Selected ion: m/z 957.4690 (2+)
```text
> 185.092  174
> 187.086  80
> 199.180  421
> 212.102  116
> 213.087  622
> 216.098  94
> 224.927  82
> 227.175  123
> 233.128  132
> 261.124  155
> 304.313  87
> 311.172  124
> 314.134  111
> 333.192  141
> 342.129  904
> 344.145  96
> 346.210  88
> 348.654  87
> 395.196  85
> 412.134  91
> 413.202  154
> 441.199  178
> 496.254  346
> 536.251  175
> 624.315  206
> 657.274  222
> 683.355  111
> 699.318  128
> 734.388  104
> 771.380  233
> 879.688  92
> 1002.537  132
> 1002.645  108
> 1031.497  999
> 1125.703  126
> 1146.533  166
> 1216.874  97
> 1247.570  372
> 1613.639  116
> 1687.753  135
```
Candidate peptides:
#1 IIPDEVTDPYFQYWK [99%]
Modifications: none | Formula: C93H128N18O26 | Precursor mass error: -0.7 ppm | Explained intensity: 62% | Cleavages seen: 8 of 14 | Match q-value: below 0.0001 | Protein: arsenite-transporting ATPase (CT2070, Q8KAT5) | Location: 249-263 | Species: Chlorobaculum tepidum
Fragment ions:
```text
> 185.092  174 (?)
> 187.086  80 (?)
> 199.180  421 (a2)
> 212.102  116 (?)
> 213.087  622 (?)
> 216.098  94 (?)
> 224.927  82 (?)
> 227.175  123 (b2)
> 233.128  132 (?)
> 261.124  155 (?)
> 304.313  87 (?)
> 311.172  124 (?)
> 314.134  111 (internal TDP)
> 333.192  141 (y2)
> 342.129  904 (internal PDE)
> 344.145  96 (internal DEV)
> 346.210  88 (?)
> 348.654  87 (?)
> 395.196  85 (?)
> 412.134  91 (?)
> 413.202  154 (internal VTDP)
> 441.199  178 (internal PDEV)
> 496.254  346 (y3)
> 536.251  175 (internal PYFQ)
> 624.315  206 (y4)
> 657.274  222 (internal PDEVTD)
> 683.355  111 (?)
> 699.318  128 (?)
> 734.388  104 (?)
> 771.380  233 (y5)
> 879.688  92 (?)
> 1002.537  132 (?)
> 1002.645  108 (?)
> 1031.497  999 (y7)
> 1125.703  126 (?)
> 1146.533  166 (y8)
> 1216.874  97 (?)
> 1247.570  372 (y9)
> 1613.639  116 (?)
> 1687.753  135 (y13)
```

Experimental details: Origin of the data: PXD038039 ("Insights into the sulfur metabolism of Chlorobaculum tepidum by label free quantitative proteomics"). The biological source of the sample is Chlorobaculum tepidum TLS. Sample conditions: material: whole cell lysate; time: 40 hours post incubation. Digestion: trypsin. How were the ions fragmented? By HCD.